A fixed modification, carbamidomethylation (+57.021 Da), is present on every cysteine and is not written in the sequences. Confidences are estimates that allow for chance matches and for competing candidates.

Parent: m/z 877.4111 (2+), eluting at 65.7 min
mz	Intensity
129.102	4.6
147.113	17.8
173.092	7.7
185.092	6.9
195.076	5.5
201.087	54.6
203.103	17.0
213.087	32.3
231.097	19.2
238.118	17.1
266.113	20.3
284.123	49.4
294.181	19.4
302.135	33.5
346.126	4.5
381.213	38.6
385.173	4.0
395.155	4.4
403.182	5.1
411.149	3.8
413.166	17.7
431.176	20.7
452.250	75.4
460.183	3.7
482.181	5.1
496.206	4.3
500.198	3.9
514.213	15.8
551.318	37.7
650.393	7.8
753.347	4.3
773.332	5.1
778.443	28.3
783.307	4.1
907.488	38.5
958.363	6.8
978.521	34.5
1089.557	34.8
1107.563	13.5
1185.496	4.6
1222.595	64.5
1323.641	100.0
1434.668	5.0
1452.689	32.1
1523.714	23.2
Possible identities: {"ETAETDT(fo)AEQVVASFK": 0.90}
Theoretical neutral mass: 1752.8054 Da
Mass error: +1.3 ppm
Cleavages seen: 14 of 15
Taxon: Mus musculus
Order taken from the database: E1-T2
Ions assigned: y(12) 1323.641, y(4) 452.250, y(11) 1222.595, int AE 201.087, b(3)-H2O 284.123, y(3) 381.213, y(8) 907.488, y(5) 551.318, y(10)-H2O 1089.557, y(9) 978.521, b(3) 302.135, b(2)-H2O 213.087, y(13) 1452.689, y(7) 778.443, y(14) 1523.714, b(4) 431.176, y(2) 294.181, b(2) 231.097, y(1) 147.113, b(4)-H2O 413.166, a(2) 203.103, b(5)-H2O 514.213, y(10) 1107.563, y(6) 650.393, int TA 173.092, b(9)-H2O 958.363, a(4) 403.182, y(13)-H2O 1434.668, y(1)-H2O 129.102, b(11)-H2O 1185.496, int ETD 346.126

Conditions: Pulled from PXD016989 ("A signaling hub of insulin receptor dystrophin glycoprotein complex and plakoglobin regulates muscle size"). Biological source: Mus musculus. The sample: extract: anion exchange (Resource Q) protein complex fraction, SDS-PAGE lane in-gel digest. The proteins had been digested by trypsin. The instrument in this experiment was Q Exactive; ions were fragmented by HCD.